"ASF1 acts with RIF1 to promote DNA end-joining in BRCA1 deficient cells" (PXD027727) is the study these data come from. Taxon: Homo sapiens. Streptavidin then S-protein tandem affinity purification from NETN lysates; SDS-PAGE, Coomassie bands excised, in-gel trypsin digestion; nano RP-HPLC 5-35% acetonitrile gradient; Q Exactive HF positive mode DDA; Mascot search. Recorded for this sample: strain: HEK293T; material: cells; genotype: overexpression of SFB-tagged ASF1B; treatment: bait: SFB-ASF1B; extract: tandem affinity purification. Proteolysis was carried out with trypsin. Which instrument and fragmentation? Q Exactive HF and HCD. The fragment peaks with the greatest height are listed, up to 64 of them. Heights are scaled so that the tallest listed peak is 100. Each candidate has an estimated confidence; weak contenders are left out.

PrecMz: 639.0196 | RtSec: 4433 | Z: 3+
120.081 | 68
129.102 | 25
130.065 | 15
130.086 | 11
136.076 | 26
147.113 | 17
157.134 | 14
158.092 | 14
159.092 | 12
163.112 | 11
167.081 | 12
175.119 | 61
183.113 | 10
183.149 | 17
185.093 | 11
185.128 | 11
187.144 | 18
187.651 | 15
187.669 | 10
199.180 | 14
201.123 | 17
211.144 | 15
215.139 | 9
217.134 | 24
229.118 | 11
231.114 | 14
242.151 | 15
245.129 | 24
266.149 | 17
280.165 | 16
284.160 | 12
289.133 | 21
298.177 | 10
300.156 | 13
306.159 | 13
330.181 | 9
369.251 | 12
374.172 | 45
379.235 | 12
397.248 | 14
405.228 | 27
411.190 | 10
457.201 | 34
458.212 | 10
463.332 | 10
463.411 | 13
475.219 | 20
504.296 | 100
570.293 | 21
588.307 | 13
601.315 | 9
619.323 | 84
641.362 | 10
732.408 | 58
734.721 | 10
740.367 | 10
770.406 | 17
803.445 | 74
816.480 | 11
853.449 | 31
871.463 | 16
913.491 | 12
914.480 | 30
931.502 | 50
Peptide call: LPSVPFETIQALDVVMR (0.99)
Theoretical neutral mass: 1914.0285 Da | Error: +4.4 ppm | Protein's organism: Homo sapiens
Peak labels: 175.12 -> y1 | 306.16 -> y2 | 405.23 -> y3 | 504.30 -> y4 | 619.32 -> y5 | 732.41 -> y6 | 803.45 -> y7 | 931.50 -> y8 | 211.14 -> b2 | 298.18 -> b3 | 397.25 -> b4 | 641.36 -> b6 | 770.41 -> b7 | 871.46 -> b8 | 158.09 -> y1-NH3 | 289.13 -> y2-NH3 | 601.32 -> y5-H2O | 913.49 -> y8-H2O | 914.48 -> y8-NH3 | 280.17 -> b3-H2O | 379.24 -> b4-H2O | 853.45 -> b8-H2O | 183.15 -> a2 | 369.25 -> a4 | 157.13 -> internal-AL-CO | 167.08 -> internal-PS-H2O | 185.09 -> internal-PS | 185.13 -> internal-AL | 187.14 -> internal-TI-CO | 201.12 -> internal-LD-CO | 215.14 -> internal-TI | 217.13 -> internal-PF-CO | 229.12 -> internal-LD | 231.11 -> internal-VM | 242.15 -> internal-IQ | 245.13 -> internal-PF | 266.15 -> internal-PSV-H2O | 284.16 -> internal-PSV | 300.16 -> internal-ALD | 374.17 -> internal-PFE | 475.22 -> internal-PFET | 588.31 -> internal-PFETI | 120.08 -> F immonium